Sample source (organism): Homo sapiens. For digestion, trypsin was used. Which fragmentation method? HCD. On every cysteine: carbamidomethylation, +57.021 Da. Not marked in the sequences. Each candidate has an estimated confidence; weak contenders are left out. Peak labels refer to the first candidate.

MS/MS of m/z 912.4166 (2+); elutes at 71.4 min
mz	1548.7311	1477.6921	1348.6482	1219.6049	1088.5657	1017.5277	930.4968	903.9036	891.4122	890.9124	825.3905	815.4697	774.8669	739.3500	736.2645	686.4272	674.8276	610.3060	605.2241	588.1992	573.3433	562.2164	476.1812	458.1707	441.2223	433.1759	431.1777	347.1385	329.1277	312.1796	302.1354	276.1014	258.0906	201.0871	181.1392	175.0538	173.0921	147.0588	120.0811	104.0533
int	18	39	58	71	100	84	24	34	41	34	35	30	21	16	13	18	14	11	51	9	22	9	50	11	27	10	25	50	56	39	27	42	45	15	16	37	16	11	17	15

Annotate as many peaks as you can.
| m/z | ion |
|---|---|
| 104.0533 | immonium M |
| 147.0588 | a1 |
| 173.0921 | int(TA) |
| 175.0538 | b1 |
| 201.0871 | int(AE) |
| 258.0906 | b2-18 |
| 276.1014 | b2 |
| 302.1354 | int(TAE) |
| 329.1277 | b3-18 |
| 347.1385 | b3 |
| 431.1777 | int(TAEE) |
| 458.1707 | b4-18 |
| 476.1812 | b4 |
| 573.3433 | y4 |
| 605.2241 | b5 |
| 610.3060 | y10^2+ |
| 674.8276 | y11^2+ |
| 686.4272 | y5 |
| 736.2645 | b6 |
| 739.3500 | y12^2+ |
| 774.8669 | y13^2+ |
| 815.4697 | y6 |
| 825.3905 | y14^2+ |
| 903.9036 | parent-17^2+ |
| 930.4968 | y7 |
| 1017.5277 | y8 |
| 1088.5657 | y9 |
| 1219.6049 | y10 |
| 1348.6482 | y11 |
| 1477.6921 | y12 |
| 1548.7311 | y13 |

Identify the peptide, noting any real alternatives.
[Carbamyl]-MTAEEMASDELRELR
Reliability: 0.99
Close rivals: none

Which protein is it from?
Transcription elongation factor A protein 3 (TCEA3, O75764), residues 270 to 284.

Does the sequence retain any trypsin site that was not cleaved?
Missed sites: 1, after R12.

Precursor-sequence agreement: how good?
Referenced to the computed m/z of 912.4168, the error is -0.2 ppm.